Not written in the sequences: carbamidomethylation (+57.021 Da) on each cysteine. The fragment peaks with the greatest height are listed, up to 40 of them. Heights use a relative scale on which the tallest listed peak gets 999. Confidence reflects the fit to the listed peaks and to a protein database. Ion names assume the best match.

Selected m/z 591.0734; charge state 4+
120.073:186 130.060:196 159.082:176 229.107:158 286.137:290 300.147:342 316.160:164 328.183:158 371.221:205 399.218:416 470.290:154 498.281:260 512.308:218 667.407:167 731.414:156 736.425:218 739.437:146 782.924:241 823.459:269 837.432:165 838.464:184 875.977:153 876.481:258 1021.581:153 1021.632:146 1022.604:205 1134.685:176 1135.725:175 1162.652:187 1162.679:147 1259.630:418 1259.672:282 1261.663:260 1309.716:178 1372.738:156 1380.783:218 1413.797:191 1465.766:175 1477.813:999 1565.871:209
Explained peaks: [(731.414, "y6"), (1162.652, "y10"), (1309.716, "y11 +F"), (1380.783, "y12 +A"), (1477.813, "y13 +P"), (782.924, "y14(2+) +S"), (875.977, "y15(2+) +W"), (286.137, "b3 +VAD"), (399.218, "b4 +L"), (498.281, "b5 +V"), (667.407, "y6-64"), (470.290, "a5"), (316.160, "int. PAF"), (328.183, "int. DLV"), (876.481, "y15(2+)+i")]
Candidate sequences:
1. VADLVLWSPAFFGVKPNM(ox)IIK: 0.90
Mods: oxidation on M18
Monoisotopic mass: 2360.2966 Da
Precursor mass error: -13.6 ppm
Intensity explained: 44%
Backbone bonds with an ion: 10 of 20
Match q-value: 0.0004
From protein: Urease subunit beta (ureB, P69996)
Location: 431-451

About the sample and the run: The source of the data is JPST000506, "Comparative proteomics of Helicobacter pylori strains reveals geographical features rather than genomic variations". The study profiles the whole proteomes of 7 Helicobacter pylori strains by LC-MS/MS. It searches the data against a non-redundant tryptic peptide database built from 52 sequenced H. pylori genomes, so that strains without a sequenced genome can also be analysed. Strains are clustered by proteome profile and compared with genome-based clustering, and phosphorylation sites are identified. Sample conditions: organism: Helicobacter pylori. Digest: trypsin.